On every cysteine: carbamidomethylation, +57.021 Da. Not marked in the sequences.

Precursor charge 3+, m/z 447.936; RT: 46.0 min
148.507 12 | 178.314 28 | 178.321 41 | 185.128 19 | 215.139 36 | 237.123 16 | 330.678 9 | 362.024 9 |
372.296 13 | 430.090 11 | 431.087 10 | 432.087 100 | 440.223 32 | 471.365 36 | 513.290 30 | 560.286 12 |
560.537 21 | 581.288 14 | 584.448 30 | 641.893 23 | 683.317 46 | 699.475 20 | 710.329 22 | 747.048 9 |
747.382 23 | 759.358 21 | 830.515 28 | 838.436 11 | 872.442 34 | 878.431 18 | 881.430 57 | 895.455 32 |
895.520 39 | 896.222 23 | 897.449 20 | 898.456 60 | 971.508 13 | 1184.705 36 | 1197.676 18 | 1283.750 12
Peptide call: KLIVLDMKPER
Conf.: high, 99%
Molecular formula: C60H108N16O16S
Calculated monoisotopic mass: 1340.7850 Da
Matched intensity: 27%
Neutral mass: 1340.786 Da
Peaks accounted for:
148.507 12 = none | 178.314 28 = none | 178.321 41 = none | 185.128 19 = none | 215.139 36 = none | 237.123 16 = none | 330.678 9 = y5++ | 362.024 9 = none |
372.296 13 = c3 | 430.090 11 = none | 431.087 10 = none | 432.087 100 = none | 440.223 32 = none | 471.365 36 = c4 | 513.290 30 = z4 | 560.286 12 = none |
560.537 21 = none | 581.288 14 = none | 584.448 30 = c5 | 641.893 23 = none | 683.317 46 = none | 699.475 20 = c6 | 710.329 22 = none | 747.048 9 = none |
747.382 23 = none | 759.358 21 = z6 | 830.515 28 = c7 | 838.436 11 = none | 872.442 34 = z7 | 878.431 18 = none | 881.430 57 = none | 895.455 32 = none |
895.520 39 = none | 896.222 23 = none | 897.449 20 = none | 898.456 60 = none | 971.508 13 = z8 | 1184.705 36 = c10 | 1197.676 18 = z10 | 1283.750 12 = none

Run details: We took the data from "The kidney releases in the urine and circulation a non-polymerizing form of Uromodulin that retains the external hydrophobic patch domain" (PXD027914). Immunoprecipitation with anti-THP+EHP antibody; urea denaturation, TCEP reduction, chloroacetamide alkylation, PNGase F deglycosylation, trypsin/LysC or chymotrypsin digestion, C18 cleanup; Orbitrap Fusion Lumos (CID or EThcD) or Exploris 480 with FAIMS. Recorded for this sample: organism: Homo sapiens; method: Orbitrap Fusion Lumos, trypsin digest, EThcD. Digestion protease: trypsin. Precursors were fragmented using EThcD.